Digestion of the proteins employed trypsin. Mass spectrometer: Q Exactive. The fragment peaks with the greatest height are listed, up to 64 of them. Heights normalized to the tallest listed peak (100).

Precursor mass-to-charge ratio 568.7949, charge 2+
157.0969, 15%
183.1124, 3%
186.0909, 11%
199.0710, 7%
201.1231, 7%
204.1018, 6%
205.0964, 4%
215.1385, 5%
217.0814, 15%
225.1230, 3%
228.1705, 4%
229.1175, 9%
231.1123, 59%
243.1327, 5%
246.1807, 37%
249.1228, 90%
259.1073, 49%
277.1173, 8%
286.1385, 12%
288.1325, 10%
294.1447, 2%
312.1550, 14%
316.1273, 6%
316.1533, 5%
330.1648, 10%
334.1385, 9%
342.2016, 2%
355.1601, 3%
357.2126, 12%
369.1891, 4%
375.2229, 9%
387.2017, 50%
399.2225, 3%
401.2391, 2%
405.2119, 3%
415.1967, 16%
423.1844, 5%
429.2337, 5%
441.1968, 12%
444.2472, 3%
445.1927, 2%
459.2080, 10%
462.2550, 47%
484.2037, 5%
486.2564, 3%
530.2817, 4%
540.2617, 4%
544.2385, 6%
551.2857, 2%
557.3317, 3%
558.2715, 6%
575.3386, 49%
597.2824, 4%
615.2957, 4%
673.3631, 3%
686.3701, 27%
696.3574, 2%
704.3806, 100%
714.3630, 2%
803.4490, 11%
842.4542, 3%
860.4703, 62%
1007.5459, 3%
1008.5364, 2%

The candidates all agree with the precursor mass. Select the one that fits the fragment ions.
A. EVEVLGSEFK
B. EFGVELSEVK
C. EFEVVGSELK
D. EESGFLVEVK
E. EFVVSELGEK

B
b and y ions matched: 3 for A, 10 for B, 3 for C, 3 for D and 3 for E.

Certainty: 99%
Ions assigned:
157.10  int(GV)
183.11  int(LS-H2O)
199.07  int(SE-H2O)
201.12  int(LS)
205.10  int(FG)
215.14  int(EL-CO)
217.08  int(SE)
225.12  int(EL-H2O)
228.17  y2-H2O+
229.12  int(VE)
243.13  int(EL)
246.18  y2+
249.12  a2+
259.11  b2-H2O+
277.12  b2+
286.14  int(GVE)
312.16  int(ELS-H2O)
316.13  b3-H2O+
330.16  int(ELS)
334.14  b3+
342.20  int(VEL)
357.21  y3-H2O+
375.22  y3+
399.22  int(GVEL)
415.20  b4-H2O+
429.23  int(VELS)
444.25  y4-H2O+
459.21  int(ELSE)
462.26  y4+
544.24  b5-H2O+
557.33  y5-H2O+
575.34  y5+
686.37  y6-H2O+
704.38  y6+
803.45  y7+
842.45  y8-H2O+
860.47  y8+
1007.55  y9+